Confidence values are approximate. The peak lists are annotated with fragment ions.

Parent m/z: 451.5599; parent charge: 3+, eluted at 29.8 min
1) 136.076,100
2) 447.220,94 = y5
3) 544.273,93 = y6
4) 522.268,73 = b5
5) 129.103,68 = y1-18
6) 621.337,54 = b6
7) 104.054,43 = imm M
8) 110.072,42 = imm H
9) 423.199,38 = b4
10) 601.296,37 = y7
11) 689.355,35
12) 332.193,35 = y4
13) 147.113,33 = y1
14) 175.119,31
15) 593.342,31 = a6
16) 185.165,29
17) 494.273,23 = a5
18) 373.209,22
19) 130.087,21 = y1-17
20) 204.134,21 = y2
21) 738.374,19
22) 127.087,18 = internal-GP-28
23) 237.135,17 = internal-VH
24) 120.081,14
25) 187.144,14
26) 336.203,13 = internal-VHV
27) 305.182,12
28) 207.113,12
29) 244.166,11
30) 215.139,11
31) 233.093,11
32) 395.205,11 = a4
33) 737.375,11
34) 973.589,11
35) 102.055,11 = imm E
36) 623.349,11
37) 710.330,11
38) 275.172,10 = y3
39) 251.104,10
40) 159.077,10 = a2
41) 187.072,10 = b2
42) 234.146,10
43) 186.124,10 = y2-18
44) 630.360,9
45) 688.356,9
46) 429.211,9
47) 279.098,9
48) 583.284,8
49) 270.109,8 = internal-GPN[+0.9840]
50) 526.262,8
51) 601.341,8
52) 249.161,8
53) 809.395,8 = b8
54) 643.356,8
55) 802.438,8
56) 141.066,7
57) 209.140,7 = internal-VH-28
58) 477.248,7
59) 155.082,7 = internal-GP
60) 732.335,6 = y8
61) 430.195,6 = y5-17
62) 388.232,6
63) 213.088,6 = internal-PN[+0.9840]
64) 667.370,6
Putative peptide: GEVHVVMGPN[+0.9840]GAGK - 0.99
Chemical formula: C57H93N17O19S | Calculated monoisotopic mass: 1351.6554 Da | Cleavages seen: 11 of 13 | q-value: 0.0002 | Observed mass: 1351.658 Da | Order taken from the database: G1-E2, V3-H4

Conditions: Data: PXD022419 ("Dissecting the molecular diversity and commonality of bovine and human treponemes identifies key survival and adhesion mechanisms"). The sample: organism: Treponema phagedenis; material: cell pellet. The proteins were cleaved with trypsin. Recorded on Q Exactive.